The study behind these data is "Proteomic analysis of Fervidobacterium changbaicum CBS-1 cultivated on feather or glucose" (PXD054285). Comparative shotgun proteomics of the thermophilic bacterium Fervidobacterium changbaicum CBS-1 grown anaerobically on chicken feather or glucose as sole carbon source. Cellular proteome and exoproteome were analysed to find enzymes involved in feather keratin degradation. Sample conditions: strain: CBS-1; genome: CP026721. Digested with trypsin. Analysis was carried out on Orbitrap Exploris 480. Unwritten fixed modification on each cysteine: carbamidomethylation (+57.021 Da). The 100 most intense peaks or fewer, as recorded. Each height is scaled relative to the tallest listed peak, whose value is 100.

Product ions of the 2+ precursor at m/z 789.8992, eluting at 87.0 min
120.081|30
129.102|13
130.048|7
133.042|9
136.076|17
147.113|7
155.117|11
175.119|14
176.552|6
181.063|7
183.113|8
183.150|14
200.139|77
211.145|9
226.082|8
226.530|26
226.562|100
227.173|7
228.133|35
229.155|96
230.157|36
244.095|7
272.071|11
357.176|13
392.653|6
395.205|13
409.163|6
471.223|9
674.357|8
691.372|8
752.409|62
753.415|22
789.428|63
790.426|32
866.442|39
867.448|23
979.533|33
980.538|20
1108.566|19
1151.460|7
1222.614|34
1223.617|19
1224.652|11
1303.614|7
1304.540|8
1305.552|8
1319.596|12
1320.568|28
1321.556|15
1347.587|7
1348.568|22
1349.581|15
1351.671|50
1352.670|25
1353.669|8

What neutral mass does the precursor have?
Using (m/z − 1.00728) × 2, the mass is 1577.784 Da.

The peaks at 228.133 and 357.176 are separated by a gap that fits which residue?
The spacing of 129.043 matches glutamate (E), whose residue mass is 129.043.

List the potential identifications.
NIENELNPFLGYR (confidence 0.99)

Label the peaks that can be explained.
mz,ion
200.139,a2+
752.409,y6+
1351.671,y11+
866.442,y7+
228.133,b2+
1222.614,y10+
979.533,y8+
120.081,imm. F
1352.670,y11+ isotope
867.448,y7+ isotope
753.415,y6+ isotope
980.538,y8+ isotope
1223.617,y10+ isotope
1108.566,y9+
136.076,imm. Y
175.119,y1+
395.205,y3+
357.176,b3+
471.223,b4+
1353.669,y11+ 2nd isotope

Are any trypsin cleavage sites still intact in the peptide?
Count: 0.

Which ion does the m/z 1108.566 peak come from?
Ion: y9+. m/z: 1108.566. Corresponds to the last 9 residues (ELNPFLGYR), charge 1+.

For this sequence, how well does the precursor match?
Calculation gives m/z 789.8992, hence an error of 0.0 ppm.

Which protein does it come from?
Phosphoenolpyruvate-protein phosphotransferase (ptsP, A0ABX5QS29), residues 344 to 356.